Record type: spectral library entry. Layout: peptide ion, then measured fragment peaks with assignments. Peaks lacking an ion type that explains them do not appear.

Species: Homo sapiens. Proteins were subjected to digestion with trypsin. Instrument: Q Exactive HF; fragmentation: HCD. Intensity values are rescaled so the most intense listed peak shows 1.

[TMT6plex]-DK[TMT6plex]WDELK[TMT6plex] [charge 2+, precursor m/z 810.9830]
159.092, int 0.04 (immonium W);
230.170, int 1.00 (whole tag);
345.197, int 0.13 (b1);
376.276, int 0.30 (y1);
489.360, int 0.14 (y2);
502.285, int 0.06 (b4^2);
618.402, int 0.23 (y3);
638.886, int 0.21 (y6^2);
659.371, int 0.07 (int K[TMT6plex]WD);
674.460, int 0.04 (a2);
702.453, int 0.09 (b2);
733.429, int 0.08 (y4);
860.540, int 0.06 (a3);
888.534, int 0.05 (b3);
919.510, int 0.07 (y5);
1003.561, int 0.32 (b4);
1104.611, int 0.05 (a5);
1132.604, int 0.14 (b5);
1217.696, int 0.05 (a6);
1245.688, int 0.06 (b6);
1276.762, int 0.05 (y6)
Posterior probability: 99%

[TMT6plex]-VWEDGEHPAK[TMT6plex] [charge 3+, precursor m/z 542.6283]
110.072, int 1.00 (immonium H);
159.092, int 0.05 (immonium W);
230.170, int 0.50 (whole tag);
235.119, int 0.03 (int HP);
272.686, int 0.07 (y3^2);
301.243, int 0.13 (a1);
306.119, int 0.02 (int GEH-H2O);
324.130, int 0.03 (int GEH);
329.238, int 0.24 (b1);
376.275, int 0.35 (y1);
447.313, int 0.31 (y2);
515.318, int 0.08 (b2);
544.365, int 0.54 (y3);
616.365, int 0.03 (a3);
644.360, int 0.09 (b3);
759.387, int 0.21 (b4);
816.408, int 0.18 (b5);
917.456, int 0.20 (a6);
945.451, int 0.18 (b6)
Posterior probability: 99%

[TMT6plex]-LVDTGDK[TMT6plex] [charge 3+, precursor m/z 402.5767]
141.066, int 0.02 (int TG-H2O);
145.061, int 0.04 (int GD-CO);
159.076, int 0.03 (int TG);
173.056, int 0.04 (int GD);
230.170, int 0.92 (whole tag);
246.155, int 0.02 (y2^2);
315.259, int 0.31 (a1);
343.254, int 0.92 (b1);
359.249, int 0.03 (y1-NH3);
376.275, int 1.00 (y1);
414.328, int 0.14 (a2);
442.322, int 0.69 (b2);
473.292, int 0.03 (y2-H2O);
491.302, int 0.35 (y2);
530.313, int 0.02 (y3-H2O);
548.324, int 0.30 (y3);
557.349, int 0.82 (b3);
630.403, int 0.02 (a4);
640.387, int 0.06 (b4-H2O);
649.371, int 0.02 (y4);
658.396, int 0.02 (b4);
697.408, int 0.02 (b5-H2O)
Posterior probability: 99%

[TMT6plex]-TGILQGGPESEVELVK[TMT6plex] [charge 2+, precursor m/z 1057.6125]
155.081, int 0.07 (int GP);
199.108, int 0.05 (int PE-CO);
227.103, int 0.11 (int PE);
229.118, int 0.05 (int EV);
230.170, int 1.00 (whole tag);
296.124, int 0.04 (int PES-H2O);
303.223, int 0.08 (a1);
314.135, int 0.05 (int PES);
331.218, int 0.17 (b1);
376.276, int 0.68 (y1);
388.239, int 0.52 (b2);
473.329, int 0.44 (a3);
475.345, int 0.18 (y2);
501.323, int 0.74 (b3);
586.412, int 0.06 (a4);
588.427, int 0.17 (y3);
614.408, int 0.34 (b4);
717.470, int 0.11 (y4);
742.466, int 0.29 (b5);
799.486, int 0.15 (b6);
816.538, int 0.09 (y5);
856.508, int 0.17 (b7);
945.582, int 0.04 (y6);
1032.614, int 0.05 (y7);
1082.603, int 0.06 (b9);
1169.633, int 0.04 (b10);
1258.708, int 0.04 (y9);
1298.679, int 0.07 (b11);
1372.751, int 0.09 (y11);
1483.792, int 0.05 (y12-NH3);
1526.780, int 0.05 (b13)
Posterior probability: 99%

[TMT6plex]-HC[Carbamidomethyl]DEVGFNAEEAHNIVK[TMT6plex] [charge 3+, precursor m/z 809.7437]
110.072, int 1.00 (immonium H);
120.081, int 0.27 (immonium F);
133.043, int 0.07 (immonium C(cam));
181.108, int 0.07 (int AH-CO);
186.087, int 0.07 (int NA);
201.087, int 0.07 (int AE);
209.103, int 0.14 (int AH);
230.170, int 0.74 (whole tag);
252.109, int 0.21 (int HN);
262.118, int 0.06 (int FN);
321.647, int 0.14 (b3^2);
323.146, int 0.09 (int AHN);
339.234, int 0.09 (a1);
367.229, int 0.16 (b1);
376.276, int 0.70 (y1);
386.168, int 0.21 (b4^2);
420.268, int 0.06 (y5^2);
435.702, int 0.11 (b5^2);
464.213, int 0.29 (b6^2);
475.344, int 0.68 (y2);
527.260, int 0.08 (b2);
588.428, int 0.35 (y3);
594.769, int 0.14 (b8^2);
630.287, int 0.17 (b9^2);
642.286, int 0.44 (b3);
685.442, int 0.09 (y4-NH3);
702.471, int 0.55 (y4);
743.334, int 0.11 (a4);
771.329, int 0.47 (b4);
839.530, int 0.16 (y5);
842.403, int 0.12 (a5);
870.398, int 0.33 (b5);
910.566, int 0.08 (y6);
927.419, int 0.30 (b6);
1046.492, int 0.07 (a7);
1074.487, int 0.16 (b7);
1188.530, int 0.13 (b8);
1259.567, int 0.06 (b9);
1517.654, int 0.06 (b11)
Posterior probability: 99%